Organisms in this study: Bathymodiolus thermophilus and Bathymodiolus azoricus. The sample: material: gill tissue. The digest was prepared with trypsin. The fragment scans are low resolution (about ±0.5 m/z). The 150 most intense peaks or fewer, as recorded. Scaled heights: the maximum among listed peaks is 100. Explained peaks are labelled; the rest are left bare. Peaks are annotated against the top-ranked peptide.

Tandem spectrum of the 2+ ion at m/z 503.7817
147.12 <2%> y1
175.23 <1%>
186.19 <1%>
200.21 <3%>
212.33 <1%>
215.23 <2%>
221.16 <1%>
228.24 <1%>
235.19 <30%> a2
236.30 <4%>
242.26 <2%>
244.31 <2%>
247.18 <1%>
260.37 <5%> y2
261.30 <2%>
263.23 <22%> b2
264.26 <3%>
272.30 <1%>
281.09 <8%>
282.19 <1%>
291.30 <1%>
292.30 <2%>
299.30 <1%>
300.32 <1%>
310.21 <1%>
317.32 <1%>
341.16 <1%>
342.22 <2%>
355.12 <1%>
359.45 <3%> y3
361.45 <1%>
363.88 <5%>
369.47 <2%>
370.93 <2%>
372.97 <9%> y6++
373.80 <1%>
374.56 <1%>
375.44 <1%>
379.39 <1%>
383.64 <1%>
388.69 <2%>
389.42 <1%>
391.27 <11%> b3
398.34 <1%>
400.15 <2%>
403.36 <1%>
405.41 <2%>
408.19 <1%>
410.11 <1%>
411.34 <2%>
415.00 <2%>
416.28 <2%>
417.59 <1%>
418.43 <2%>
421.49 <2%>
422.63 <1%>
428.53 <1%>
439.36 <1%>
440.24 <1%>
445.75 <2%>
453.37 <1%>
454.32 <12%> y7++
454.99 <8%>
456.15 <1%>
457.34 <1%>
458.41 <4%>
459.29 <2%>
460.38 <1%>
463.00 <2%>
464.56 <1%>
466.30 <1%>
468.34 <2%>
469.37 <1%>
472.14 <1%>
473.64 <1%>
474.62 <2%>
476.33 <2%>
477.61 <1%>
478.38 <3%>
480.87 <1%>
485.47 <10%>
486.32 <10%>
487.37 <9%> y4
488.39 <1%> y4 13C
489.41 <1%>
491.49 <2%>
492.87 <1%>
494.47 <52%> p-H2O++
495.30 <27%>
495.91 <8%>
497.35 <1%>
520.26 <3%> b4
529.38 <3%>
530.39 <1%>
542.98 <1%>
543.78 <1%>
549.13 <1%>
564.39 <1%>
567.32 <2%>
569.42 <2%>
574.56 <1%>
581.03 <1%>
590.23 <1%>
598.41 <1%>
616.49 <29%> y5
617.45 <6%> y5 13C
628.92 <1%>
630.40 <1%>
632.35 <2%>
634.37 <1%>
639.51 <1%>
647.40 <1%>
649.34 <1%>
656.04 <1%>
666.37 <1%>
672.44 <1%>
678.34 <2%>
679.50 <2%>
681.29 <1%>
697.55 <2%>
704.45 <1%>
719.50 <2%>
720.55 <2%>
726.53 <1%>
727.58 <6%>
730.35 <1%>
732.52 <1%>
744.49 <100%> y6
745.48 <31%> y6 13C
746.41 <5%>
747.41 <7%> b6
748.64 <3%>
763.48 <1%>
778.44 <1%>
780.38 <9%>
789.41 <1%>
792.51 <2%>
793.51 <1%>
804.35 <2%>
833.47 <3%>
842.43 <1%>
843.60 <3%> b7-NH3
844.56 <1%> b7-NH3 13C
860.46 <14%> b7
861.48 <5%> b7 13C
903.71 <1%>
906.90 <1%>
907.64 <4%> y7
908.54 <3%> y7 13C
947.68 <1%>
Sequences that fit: {"VYQEQVLK": "confident"}
Modified residues: none
Calculated mass: 1005.5495 Da
Error: -0.6 ppm
Neutral mass: 1005.549 Da
Order not shown by the fragments: none